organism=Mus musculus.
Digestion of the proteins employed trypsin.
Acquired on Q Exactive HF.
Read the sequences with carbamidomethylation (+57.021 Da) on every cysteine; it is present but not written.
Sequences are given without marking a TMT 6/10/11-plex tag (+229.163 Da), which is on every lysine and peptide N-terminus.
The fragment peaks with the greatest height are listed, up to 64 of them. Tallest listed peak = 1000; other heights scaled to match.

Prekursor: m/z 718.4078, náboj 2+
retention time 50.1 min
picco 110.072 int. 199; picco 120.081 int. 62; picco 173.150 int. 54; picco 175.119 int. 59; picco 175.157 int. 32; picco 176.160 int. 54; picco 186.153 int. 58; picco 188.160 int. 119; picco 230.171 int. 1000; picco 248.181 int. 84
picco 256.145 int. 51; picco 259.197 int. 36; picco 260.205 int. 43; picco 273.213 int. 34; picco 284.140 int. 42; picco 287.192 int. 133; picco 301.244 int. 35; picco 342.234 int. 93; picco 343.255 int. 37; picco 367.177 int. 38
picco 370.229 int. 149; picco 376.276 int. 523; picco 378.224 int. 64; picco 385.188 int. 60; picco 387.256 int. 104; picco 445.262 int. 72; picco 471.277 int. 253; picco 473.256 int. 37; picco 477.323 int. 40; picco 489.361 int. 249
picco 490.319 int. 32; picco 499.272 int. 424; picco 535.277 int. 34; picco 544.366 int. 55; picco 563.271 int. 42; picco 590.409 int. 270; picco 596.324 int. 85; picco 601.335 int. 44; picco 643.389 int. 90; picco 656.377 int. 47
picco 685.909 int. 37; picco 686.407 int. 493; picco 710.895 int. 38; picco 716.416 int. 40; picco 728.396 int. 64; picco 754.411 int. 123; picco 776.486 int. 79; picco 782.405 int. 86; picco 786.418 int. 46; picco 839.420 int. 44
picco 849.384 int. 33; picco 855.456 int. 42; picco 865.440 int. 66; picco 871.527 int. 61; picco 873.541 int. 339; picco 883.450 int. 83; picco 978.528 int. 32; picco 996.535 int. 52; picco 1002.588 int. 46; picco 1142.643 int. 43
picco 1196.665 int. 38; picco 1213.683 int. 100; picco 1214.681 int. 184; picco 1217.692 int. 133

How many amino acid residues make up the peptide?
Residue count: 8.

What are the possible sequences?
GM[Oxidation]EPWTLK (high, 99%)

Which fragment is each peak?
y1 (376.276) | y2 (489.361) | y3 (590.409) | y4 (776.486) | y5 (873.541) | y6 (1002.588) | b1 (287.192) | b3 (563.271) | b2-CH4SO (370.229) | b3-CH4SO (499.272) | b4-CH4SO (596.324) | b5-CH4SO (782.405) | b6-CH4SO (883.450) | b7-CH4SO (996.535) | a1 (259.197) | a3 (535.277) | precursor-CH4SO(2+) (686.407) | int PWT-H2O (367.177) | int PWT (385.188) | cleaved tag (230.171)

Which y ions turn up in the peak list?
y1, y2, y3, y4, y5 and y6.

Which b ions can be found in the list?
b1 and b3.